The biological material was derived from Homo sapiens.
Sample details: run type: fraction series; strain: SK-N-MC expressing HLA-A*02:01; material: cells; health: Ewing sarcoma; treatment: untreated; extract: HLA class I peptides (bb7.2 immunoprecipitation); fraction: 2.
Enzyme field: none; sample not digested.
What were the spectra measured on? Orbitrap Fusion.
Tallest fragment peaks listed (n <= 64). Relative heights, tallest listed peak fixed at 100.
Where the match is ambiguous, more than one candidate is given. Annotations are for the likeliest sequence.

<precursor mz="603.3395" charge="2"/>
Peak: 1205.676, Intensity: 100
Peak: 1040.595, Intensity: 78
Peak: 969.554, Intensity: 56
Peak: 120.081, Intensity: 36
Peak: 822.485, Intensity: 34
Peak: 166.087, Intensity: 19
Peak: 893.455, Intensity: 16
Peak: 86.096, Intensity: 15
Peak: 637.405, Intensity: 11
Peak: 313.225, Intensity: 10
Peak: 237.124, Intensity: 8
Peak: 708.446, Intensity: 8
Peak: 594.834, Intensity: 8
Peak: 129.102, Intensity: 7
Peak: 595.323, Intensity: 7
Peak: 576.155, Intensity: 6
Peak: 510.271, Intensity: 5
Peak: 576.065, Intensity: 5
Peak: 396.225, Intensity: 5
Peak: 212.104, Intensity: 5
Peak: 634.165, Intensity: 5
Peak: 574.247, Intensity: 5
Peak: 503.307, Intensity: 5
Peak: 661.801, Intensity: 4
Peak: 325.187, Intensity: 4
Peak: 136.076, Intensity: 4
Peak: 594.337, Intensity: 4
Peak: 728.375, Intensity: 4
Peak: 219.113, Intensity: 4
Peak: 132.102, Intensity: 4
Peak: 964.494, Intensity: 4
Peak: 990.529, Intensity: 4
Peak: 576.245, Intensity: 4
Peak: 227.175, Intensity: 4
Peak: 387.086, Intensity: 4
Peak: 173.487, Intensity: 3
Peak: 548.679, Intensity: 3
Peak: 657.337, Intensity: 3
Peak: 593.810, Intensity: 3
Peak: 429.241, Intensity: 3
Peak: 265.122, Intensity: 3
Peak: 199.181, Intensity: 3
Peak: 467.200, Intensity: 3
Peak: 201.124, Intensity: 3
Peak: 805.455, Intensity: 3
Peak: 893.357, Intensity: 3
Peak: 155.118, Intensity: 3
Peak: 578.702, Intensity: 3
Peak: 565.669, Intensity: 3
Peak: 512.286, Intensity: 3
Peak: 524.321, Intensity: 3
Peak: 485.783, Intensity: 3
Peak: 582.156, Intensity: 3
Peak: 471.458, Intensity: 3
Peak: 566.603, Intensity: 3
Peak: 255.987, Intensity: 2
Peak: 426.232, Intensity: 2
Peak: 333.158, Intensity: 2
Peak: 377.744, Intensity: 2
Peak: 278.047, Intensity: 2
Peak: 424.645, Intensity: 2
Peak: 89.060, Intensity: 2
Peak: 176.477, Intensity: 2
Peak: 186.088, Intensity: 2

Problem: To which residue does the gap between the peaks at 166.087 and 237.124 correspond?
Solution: The difference is 71.037, which corresponds to alanine (A), residue mass 71.037.

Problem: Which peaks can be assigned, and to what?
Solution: y1 +F 166.087, y2 +A 237.124, y8 893.455, y9 +A 964.494, b3 +KIA 313.225, b5 +PN 524.321, b6 +L 637.405, b7 +A 708.446, b8 +N 822.485, b9 +F 969.554, b10 +A 1040.595, y2-H2O 219.113, b8-NH3 805.455, b10-NH3++ 512.286, precursor-H2O++ 594.337, precursor 1205.676, internal-AN 186.088, internal-PN 212.104, internal-PNL 325.187, internal-ANF 333.158, internal-IAPN 396.225, internal-PNLAN 510.271, internal-PNLANF 657.337, immonium L/I 86.096, immonium F 120.081

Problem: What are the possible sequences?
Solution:
- KIAPNLANFAF: firm, 99%